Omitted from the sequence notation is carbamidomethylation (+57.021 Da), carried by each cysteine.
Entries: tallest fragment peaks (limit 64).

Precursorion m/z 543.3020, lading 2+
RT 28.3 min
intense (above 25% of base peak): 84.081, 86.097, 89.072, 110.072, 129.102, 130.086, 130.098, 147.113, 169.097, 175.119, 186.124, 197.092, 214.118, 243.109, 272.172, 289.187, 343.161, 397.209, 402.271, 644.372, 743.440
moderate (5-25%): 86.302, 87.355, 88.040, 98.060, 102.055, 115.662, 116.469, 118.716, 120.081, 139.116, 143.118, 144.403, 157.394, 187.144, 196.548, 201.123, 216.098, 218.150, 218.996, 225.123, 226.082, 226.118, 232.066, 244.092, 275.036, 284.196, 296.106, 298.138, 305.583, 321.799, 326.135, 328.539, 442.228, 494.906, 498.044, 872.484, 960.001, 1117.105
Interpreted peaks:
- 84.081: imm(K-NH3)
- 86.097: imm(L/I)
- 102.055: imm(E)
- 129.102: y1-H2O
- 130.086: y1-NH3
- 147.113: y1
- 186.124: a2
- 197.092: b2-NH3
- 201.123: y2-NH3
- 214.118: b2
- 216.098: int. NE-CO
- 218.150: y2
- 226.082: int. NE-H2O
- 243.109: int. NQ
- 244.092: int. NE
- 289.187: y3
- 326.135: b3-NH3
- 343.161: b3
- 402.271: y4
- 442.228: b4
- 644.372: y6
- 743.440: y7
- 872.484: y8
Proposed sequence: VNEVNQLAAK
Confidence: 0.99
Modifications: none
Elemental formula: C46H80N14O16
Mass error: +1.6 ppm
Intensity explained: 57%
Bond coverage: 7 of 9
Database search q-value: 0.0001

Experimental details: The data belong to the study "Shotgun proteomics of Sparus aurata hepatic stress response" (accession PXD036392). organism=Sparus aurata. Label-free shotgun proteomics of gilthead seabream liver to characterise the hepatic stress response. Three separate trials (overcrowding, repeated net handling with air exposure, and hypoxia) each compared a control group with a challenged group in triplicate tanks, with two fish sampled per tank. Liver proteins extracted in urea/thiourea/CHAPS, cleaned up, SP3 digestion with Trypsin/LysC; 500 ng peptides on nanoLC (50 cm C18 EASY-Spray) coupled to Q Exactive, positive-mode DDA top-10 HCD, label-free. Cleavage enzyme: trypsin. The data come from Q Exactive.